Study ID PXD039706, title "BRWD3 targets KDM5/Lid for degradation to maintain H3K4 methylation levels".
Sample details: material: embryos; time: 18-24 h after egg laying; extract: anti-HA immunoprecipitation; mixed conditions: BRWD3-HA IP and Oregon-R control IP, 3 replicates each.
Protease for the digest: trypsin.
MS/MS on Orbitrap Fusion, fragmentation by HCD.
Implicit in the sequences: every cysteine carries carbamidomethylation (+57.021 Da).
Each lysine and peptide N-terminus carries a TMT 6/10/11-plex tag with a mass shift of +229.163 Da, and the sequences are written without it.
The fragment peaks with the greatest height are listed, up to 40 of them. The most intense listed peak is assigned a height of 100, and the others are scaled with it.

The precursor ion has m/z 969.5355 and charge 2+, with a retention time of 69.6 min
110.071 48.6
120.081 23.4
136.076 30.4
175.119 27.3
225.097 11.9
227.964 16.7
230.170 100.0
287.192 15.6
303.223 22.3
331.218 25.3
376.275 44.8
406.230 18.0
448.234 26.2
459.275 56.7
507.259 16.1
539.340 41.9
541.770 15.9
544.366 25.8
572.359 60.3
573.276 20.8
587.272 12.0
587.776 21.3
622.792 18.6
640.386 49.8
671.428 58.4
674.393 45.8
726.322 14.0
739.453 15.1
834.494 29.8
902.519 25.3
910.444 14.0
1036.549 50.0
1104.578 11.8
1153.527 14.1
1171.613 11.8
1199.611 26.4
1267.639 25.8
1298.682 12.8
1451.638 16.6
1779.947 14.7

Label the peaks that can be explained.
376.28 [y1] | 539.34 [y2] | 640.39 [y3] | 739.45 [y4] | 902.52 [y5] | 1104.58 [y7] | 1267.64 [y8] | 331.22 [b1] | 459.28 [b2] | 572.36 [b3] | 671.43 [b4] | 834.49 [b5] | 1036.55 [b7] | 1199.61 [b8] | 1298.68 [b9] | 303.22 [a1] | 544.37 [a3] | 1171.61 [a8] | 136.08 [Imm-Y] | 230.17 [tag ion]

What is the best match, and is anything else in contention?
1. TQLVYSDYVTYK - confident, 99%

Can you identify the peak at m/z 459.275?
Ion: b2. m/z: 459.275. Corresponds to the first 2 residues (TQ), charge 1+.

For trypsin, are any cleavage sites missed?
Zero missed sites.